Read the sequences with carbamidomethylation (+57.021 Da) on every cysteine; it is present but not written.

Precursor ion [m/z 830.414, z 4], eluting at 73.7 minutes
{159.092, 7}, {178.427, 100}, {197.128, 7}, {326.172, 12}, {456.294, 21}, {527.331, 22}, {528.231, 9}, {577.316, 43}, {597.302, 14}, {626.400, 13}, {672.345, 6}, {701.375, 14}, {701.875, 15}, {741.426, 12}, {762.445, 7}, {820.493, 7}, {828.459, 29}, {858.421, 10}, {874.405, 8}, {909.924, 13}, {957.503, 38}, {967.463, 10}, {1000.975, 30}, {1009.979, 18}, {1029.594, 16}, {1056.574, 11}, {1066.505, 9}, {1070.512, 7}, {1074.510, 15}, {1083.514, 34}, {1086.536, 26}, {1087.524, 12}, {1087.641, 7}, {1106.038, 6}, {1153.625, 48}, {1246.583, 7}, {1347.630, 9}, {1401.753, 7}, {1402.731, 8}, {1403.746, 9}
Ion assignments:
ion	m/z
y4	456.29
y5 +A	527.33
y6 +V	626.40
y7 +D	741.43
y8 +S	828.46
y9 +E	957.50
y10 +V	1056.57
y11 +P	1153.63
y11^2	577.32
b6	597.30
b17^2	874.41
b18^2 +A	909.92
b20^2 +LS	1009.98
b21^2 +F	1083.51
b20-H2O^2	1000.98
b21-H2O^2	1074.51
int(PV)	197.13
int(PVE)	326.17
int(PVESD)	528.23
Assignment: SGTHTLPVESGDM[Oxidation]KGSFALSFPVESDVAPIAR
Confidence: fairly confident, 90%
PTMs: oxidation on M13
Explained intensity: 57%
Backbone bonds with an ion: 12 of 31
Source protein: Pregnancy zone protein (PZP, P20742)
Species: Homo sapiens

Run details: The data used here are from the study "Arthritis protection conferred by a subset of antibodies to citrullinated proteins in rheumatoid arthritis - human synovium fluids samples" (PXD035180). The sample originates from Homo sapiens. Immunoprecipitated proteins in 2 M urea, reduced with DTT, alkylated with iodoacetamide, digested with LysC then trypsin, C18 desalted. Label-free nanoLC 80 min gradient on Orbitrap Fusion Lumos. Recorded for this sample: material: synovial fluid, immunoprecipitated; clinical group: rheumatoid arthritis. Protease for the digest: trypsin. The spectra come from Orbitrap Fusion Lumos, and fragmentation was by HCD.